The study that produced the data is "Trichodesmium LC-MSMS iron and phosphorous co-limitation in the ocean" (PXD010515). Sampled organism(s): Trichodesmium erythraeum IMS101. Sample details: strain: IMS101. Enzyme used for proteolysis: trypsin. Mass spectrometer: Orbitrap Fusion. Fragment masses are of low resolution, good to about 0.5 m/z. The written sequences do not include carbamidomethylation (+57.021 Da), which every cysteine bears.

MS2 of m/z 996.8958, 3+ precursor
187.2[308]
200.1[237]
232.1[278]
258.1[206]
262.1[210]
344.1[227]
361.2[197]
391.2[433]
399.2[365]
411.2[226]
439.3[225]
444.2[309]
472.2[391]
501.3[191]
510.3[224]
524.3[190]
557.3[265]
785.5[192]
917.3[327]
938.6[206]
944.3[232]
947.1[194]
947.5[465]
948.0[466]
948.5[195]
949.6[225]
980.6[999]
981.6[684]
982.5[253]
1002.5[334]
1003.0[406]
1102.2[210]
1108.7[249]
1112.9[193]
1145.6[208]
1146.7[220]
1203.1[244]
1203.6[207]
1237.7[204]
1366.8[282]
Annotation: 232.1 = y2 | 444.2 = y4 | 557.3 = y5 | 980.6 = y9 | 1108.7 = y10 | 947.5 = y17^2 | 1203.1 = y22^2 | 344.1 = b3 | 472.2 = b4 | 187.2 = a2 | 981.6 = y9 isotope
Candidate peptides:
1. TLEQILAQAQPTETVEQKPVNILLVGR: highly likely, 90%
PTMs: none; Calculated monoisotopic mass: 2987.6655 Da; Error: +0.0 ppm; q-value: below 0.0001; Protein match: GTP-binding protein, HSR1-related (Tery_2380, Q112H4); Position in protein: 278-304; Order taken from the database: T1-E3, L6-Q10, P11-Q17, P19-I22, L24-V25, G26-R27